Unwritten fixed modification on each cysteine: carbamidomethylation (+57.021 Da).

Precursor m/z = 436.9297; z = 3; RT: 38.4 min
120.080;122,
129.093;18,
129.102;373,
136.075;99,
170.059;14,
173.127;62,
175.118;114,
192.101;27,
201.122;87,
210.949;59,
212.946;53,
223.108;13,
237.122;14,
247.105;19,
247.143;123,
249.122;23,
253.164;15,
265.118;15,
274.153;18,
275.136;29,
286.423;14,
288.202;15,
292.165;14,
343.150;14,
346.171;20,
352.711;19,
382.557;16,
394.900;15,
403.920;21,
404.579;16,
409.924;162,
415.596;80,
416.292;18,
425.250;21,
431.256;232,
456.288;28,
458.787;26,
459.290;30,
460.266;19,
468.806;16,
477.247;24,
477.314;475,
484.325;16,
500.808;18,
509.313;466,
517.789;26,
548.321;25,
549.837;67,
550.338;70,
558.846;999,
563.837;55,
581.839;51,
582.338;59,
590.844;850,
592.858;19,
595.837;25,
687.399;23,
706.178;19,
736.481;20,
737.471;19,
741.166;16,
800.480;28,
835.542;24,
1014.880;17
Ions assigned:
175.118 → y1 +R
288.202 → y2 +I
548.321 → y4 +LM(ox)
352.711 → y5++ +R
458.787 → y7++ +VL
509.313 → y8++ +T
590.844 → y9++ +Y
292.165 → b2 +KY
484.325 → y4-CH4SO
687.399 → y5-NH3
800.480 → y6-NH3
477.314 → y8-CH4SO++
500.808 → y8-NH3++
558.846 → y9-CH4SO++
581.839 → y9-H2O++
582.338 → y9-NH3++
274.153 → b2-H2O
275.136 → b2-NH3
415.596 → parent-CH4SO+++
431.256 → parent-NH3+++
136.075 → imm(Y)
459.290 → y7++ isotope
Sequence: KYTVLRLM(ox)IR [near certain, 99%]
Modified residues: oxidation on M8; Chemical formula: C59H105N17O14S; Calculated mass: 1307.7748 Da; Precursor error: -5.7 ppm; Source protein: Ras association domain-containing protein 2 (RASSF2, P50749)

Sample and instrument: The sample under study is from Homo sapiens. Digestion: trypsin. Method used for fragmentation: HCD.